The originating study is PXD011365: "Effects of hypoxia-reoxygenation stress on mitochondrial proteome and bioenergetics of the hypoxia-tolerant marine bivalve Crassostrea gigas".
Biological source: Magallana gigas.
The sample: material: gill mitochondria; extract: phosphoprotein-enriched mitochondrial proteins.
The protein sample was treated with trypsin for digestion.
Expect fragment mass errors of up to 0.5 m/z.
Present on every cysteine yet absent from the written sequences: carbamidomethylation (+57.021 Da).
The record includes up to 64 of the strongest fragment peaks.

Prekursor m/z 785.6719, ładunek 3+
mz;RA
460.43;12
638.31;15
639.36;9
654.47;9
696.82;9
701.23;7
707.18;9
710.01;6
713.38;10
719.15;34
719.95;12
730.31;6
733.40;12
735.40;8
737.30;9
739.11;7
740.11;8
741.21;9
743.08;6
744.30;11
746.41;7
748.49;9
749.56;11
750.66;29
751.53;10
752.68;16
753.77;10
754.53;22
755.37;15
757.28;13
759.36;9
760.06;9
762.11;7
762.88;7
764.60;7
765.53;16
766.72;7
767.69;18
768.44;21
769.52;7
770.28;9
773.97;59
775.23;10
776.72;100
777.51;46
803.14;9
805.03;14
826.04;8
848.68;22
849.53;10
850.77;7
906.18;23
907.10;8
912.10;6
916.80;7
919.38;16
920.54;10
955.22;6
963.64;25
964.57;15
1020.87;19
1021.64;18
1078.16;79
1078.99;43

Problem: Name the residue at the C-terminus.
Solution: Arginine (R).

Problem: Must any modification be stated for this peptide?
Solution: No modifications to list.

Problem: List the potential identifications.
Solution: AENDDDSTDSTREPAISNFDR (prob. 0.99)

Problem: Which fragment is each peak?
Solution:
* 638.31 = y5
* 654.47 = b12^2+
* 710.01 = b13-H2O^2+
* 719.15 = b13^2+
* 730.31 = b7-NH3
* 754.53 = y13^2+
* 767.69 = b14^2+
* 803.14 = b15^2+
* 805.03 = y14^2+
* 848.68 = y15^2+
* 906.18 = y16^2+
* 963.64 = y17^2+ or b9
* 1078.16 = y19^2+